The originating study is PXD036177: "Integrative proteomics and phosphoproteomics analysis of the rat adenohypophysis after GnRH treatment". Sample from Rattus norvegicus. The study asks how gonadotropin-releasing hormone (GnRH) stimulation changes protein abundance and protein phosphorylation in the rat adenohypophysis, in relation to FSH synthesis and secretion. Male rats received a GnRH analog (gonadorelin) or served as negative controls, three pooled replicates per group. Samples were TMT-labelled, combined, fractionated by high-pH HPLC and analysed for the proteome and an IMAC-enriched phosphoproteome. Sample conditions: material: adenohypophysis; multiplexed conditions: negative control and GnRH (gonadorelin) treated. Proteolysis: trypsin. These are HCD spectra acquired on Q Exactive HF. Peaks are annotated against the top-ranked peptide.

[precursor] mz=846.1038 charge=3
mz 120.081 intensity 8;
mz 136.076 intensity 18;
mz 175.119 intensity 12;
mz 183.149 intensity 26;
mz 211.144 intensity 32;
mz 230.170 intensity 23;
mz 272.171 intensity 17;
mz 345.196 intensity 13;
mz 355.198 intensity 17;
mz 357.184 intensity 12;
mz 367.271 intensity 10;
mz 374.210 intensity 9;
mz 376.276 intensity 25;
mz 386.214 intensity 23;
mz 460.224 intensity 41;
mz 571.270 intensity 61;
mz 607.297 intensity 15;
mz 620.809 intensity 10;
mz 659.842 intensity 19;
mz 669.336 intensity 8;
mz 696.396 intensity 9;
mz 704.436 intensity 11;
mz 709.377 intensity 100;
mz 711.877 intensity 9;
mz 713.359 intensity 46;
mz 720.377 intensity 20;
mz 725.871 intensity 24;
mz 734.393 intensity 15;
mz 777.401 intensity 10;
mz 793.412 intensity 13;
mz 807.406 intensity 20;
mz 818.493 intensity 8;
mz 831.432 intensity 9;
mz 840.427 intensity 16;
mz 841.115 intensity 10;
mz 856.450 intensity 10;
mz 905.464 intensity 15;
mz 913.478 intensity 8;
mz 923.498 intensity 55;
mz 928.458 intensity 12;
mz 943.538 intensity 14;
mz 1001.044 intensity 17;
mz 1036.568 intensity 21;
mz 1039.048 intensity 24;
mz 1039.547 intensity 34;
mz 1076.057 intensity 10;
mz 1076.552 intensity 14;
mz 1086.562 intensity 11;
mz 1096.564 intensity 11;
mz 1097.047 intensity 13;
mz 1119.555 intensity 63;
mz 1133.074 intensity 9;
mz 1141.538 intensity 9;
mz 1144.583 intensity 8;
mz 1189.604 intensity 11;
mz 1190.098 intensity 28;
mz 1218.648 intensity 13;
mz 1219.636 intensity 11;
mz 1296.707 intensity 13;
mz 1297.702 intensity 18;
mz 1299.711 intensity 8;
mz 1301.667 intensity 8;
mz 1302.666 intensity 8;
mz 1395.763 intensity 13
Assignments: 175.119 y1, 272.171 y2, 386.214 y3, 713.359 y6, 357.184 y6^2+, 923.498 y8, 1086.562 y9, 1296.707 y11, 1395.763 y12, 1039.048 y18^2+, 1096.564 y19^2+, 345.196 b1, 460.224 b2, 607.297 b3, 720.377 b4, 777.401 b5, 905.464 b6, 1141.538 b8, 807.406 y14-H2O^2+, 840.427 parent-NH3^3+, 374.210 int. PLY, 120.081 imm(F), 136.076 imm(Y), 230.170 tag ion, 1039.547 y18^2+ iso1, 1297.702 y11 iso1
First choice: (+229.16)-DDFLGQVDVPLYPLPTENPR and a sodium ion in place of a proton (+21.982 Da), position not fixed by the fragments
Conf.: 90%
Observed mass: 2535.290 Da